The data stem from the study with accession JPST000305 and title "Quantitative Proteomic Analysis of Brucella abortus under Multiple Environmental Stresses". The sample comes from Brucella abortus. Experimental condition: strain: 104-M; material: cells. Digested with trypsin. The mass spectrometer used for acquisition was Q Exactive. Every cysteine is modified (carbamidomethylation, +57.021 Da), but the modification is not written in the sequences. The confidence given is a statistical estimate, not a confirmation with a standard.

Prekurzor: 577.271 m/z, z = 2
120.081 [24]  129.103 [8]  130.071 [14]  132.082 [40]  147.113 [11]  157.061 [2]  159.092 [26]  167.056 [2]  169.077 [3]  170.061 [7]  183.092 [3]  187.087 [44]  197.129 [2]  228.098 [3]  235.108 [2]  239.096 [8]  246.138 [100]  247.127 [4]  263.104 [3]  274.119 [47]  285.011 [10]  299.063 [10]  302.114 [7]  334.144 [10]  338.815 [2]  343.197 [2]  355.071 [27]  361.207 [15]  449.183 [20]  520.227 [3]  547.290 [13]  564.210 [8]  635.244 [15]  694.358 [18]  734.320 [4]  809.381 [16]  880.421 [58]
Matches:
#1 SWADFWDVK | 99%
Modifications: none
Elemental formula: C56H72N12O15
Calculated monoisotopic mass: 1152.5240 Da
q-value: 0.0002
Protein's organism: Brucella abortus
Residues whose order the peaks leave open: S1-W2, D7-V8
Peak identities:
m/z 147.113: y1 +K
m/z 361.207: y3 +DV
m/z 547.290: y4 +W
m/z 694.358: y5 +F
m/z 809.381: y6 +D
m/z 880.421: y7 +A
m/z 274.119: b2 +SW
m/z 129.103: y1-H2O
m/z 343.197: y3-H2O
m/z 449.183: int(DFW)
m/z 564.210: int(DFWD)
m/z 120.081: F immonium
m/z 159.092: W immonium